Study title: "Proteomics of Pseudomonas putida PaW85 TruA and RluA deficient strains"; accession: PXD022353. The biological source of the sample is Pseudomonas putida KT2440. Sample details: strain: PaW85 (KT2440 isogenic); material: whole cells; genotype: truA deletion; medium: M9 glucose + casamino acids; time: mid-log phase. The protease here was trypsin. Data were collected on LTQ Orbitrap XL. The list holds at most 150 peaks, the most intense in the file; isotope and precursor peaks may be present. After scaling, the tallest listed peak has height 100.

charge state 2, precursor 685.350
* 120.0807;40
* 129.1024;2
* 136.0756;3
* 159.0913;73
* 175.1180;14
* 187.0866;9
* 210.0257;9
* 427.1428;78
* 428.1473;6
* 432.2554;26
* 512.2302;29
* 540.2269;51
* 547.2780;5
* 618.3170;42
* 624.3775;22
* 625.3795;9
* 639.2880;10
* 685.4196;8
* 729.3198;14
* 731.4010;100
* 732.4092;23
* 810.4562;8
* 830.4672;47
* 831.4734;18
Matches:
1. C(pyrocam)PWLVIADLGSR - 70%
2. anything else - 30%
Neutral mass: 1368.685 Da
Fragment matches:
| m/z | ion |
|---|---|
| 731.4010 | y7 |
| 427.1428 | b3 |
| 159.0913 | imm W |
| 540.2269 | b4 |
| 830.4672 | y8 |
| 618.3170 | y6 |
| 512.2302 | a4 |
| 432.2554 | y4 |
| 732.4092 | y7 iso1 |
| 831.4734 | y8 iso1 |
| 175.1180 | y1 |
| 639.2880 | b5 |
| 428.1473 | b3 iso1 |
| 547.2780 | y5 |